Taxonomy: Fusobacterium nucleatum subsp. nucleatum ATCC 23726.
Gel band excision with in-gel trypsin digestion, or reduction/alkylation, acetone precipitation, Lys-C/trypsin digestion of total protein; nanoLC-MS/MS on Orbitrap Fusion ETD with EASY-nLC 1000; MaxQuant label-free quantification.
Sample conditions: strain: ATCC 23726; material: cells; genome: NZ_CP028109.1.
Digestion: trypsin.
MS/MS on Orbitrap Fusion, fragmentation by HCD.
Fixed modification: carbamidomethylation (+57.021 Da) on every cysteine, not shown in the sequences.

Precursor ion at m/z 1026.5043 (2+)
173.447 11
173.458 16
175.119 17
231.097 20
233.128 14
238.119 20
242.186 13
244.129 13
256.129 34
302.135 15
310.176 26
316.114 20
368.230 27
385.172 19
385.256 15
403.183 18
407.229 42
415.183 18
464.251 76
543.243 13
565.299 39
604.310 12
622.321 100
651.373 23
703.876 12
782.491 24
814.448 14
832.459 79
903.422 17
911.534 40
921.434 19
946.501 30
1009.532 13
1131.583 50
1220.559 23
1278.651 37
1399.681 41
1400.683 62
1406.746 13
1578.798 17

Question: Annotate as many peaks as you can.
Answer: {"310.176": "y_2 +YK", "407.229": "y_3 +P", "464.251": "y_4 +G", "565.299": "y_5 +T", "622.321": "y_6 +G", "832.459": "y_8 +PI", "946.501": "y_9 +N", "1131.583": "y_11 +GQ", "1278.651": "y_12 +F", "1406.746": "y_13 +K", "703.876": "y_13 2+", "1578.798": "y_15 +GD", "403.183": "b_4", "921.434": "b_9", "1220.559": "b_12 +GQN", "604.310": "y_6-H2O", "814.448": "y_8-H2O", "256.129": "b_3-H2O", "385.172": "b_4-H2O", "903.422": "b_9-H2O", "231.097": "int. TE", "244.129": "int. DK", "302.135": "int. TEA"}

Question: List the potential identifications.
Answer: ATTEAGDKFGQNPIGTGPYK - 99%

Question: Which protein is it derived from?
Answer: ABC transporter, substrate-binding protein, family 5 (oppA3, D5RBV3), residues 176 to 195.

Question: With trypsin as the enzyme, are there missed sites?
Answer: 1; cleavage was missed after K8.

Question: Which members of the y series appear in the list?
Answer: y2, y3, y4, y5, y6, y8, y9, y11, y12, y13 and y15.

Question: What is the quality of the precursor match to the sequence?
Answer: Theory gives m/z 1026.5053; the error is then -0.9 ppm.